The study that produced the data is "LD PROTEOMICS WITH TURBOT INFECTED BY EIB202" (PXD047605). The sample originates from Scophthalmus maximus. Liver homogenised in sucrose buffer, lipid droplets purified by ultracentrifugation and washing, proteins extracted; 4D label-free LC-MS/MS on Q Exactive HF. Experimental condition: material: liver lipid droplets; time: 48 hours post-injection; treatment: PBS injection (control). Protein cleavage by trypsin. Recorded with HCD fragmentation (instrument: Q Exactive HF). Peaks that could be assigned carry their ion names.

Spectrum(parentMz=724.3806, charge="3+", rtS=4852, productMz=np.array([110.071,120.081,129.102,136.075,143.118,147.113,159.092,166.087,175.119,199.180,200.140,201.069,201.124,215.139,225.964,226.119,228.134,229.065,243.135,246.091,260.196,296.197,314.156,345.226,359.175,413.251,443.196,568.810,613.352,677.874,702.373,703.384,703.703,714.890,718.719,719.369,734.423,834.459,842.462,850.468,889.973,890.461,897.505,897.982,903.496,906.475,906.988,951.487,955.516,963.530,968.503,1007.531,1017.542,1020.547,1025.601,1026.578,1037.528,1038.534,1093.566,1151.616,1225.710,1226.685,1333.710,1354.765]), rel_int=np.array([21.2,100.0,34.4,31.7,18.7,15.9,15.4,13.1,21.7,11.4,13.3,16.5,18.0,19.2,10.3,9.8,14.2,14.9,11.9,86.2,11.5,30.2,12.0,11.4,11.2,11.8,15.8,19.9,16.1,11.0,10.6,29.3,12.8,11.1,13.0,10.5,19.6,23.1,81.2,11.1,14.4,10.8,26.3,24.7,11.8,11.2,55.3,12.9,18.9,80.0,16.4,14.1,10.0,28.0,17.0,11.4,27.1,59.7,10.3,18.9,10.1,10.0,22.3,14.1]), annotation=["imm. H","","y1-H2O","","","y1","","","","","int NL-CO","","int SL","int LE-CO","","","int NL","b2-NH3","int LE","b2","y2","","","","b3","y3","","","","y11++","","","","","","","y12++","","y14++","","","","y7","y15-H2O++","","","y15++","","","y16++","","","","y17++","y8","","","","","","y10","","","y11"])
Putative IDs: {"MNLESEIESLKEELIH(+15.99)LK": 0.90}
Calculated mass: 2170.1191 Da
Explained intensity: 46%
Cleavages seen: 12 of 17